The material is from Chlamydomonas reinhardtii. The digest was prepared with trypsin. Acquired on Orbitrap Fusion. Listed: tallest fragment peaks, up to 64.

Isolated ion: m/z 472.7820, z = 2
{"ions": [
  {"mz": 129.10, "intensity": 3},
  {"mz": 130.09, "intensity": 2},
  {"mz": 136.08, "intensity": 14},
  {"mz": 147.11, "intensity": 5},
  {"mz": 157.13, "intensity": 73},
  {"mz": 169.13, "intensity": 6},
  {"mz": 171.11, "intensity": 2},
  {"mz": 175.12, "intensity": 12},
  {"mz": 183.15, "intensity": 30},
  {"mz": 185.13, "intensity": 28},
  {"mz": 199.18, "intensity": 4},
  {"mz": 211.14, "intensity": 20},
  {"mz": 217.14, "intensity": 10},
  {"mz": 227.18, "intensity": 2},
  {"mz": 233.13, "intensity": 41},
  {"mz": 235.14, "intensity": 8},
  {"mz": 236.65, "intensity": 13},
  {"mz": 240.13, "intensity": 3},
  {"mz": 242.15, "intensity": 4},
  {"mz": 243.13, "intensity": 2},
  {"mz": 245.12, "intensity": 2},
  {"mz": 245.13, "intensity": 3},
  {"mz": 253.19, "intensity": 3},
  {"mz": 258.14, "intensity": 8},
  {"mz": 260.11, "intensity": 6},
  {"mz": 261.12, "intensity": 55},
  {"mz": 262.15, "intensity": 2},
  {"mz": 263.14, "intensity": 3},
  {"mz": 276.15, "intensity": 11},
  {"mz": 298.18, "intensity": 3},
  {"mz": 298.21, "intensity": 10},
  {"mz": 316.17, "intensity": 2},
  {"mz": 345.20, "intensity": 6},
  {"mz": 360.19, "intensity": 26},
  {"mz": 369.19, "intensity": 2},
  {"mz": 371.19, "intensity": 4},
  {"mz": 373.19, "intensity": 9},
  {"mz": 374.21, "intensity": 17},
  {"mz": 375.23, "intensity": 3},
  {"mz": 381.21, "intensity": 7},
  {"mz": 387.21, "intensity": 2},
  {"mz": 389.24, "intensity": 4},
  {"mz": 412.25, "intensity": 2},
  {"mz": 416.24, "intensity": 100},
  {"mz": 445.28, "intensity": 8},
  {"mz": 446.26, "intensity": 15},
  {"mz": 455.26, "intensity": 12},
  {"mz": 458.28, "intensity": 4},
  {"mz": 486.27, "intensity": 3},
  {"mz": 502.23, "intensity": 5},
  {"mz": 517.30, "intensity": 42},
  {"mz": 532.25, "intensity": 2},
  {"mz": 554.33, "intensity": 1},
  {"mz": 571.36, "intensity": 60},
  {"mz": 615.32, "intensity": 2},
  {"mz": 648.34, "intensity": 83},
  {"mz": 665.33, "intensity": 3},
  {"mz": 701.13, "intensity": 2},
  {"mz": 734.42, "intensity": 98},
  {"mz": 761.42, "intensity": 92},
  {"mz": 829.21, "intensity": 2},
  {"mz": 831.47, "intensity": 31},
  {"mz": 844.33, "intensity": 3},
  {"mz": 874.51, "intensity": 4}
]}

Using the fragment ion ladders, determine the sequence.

The precursor, m/z 472.7820 with charge state 2+, has neutral mass 943.549 Da.

y series, C-terminal end first, starting from the mass of water plus a proton (19.018):
y1 175.12: +156.10 = R
y2 262.15: +87.03 = S
y3 375.23: +113.08 = L/I
y5 571.36: +196.13 = a mass that would fit P + V
y6 734.42: +163.06 = Y
y7 831.47: +97.05 = P
Whole peptide (MH+) minus the last y ion: 113.09 = L/I

Starting from a proton (1.007), the b series reads from the N-terminus:
b2 211.14: +210.13 = a mass that would fit L/I + P
b3 374.21: +163.07 = Y

So far the sequence reads LPY[196.13]LSR, with masses in place of the unread parts. I and L are not distinguished.

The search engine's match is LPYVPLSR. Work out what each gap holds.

Gap 196.13 -> VP (196.121)
Total: 943.549 Da calculated, 943.549 Da from the precursor.

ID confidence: 99%
What each peak is: 136.08 [imm Y], 175.12 [y1], 183.15 [a2], 211.14 [b2], 236.65 [y4²⁺], 245.12 [y2-NH3], 262.15 [y2], 298.18 [int. PLS], 360.19 [int. PYV], 374.21 [b3], 375.23 [y3], 416.24 [y7²⁺], 455.26 [b4-H2O], 554.33 [y5-NH3], 571.36 [y5], 734.42 [y6], 831.47 [y7]
Probably co-isolated: ALIMAGLEK (2+), giving 147.11 [y1], 185.13 [b2], 276.15 [y2], 298.21 [b3], 389.24 [y3], 446.26 [y4], 517.30 [y5], 648.34 [y6], 761.42 [y7], 874.51 [y8]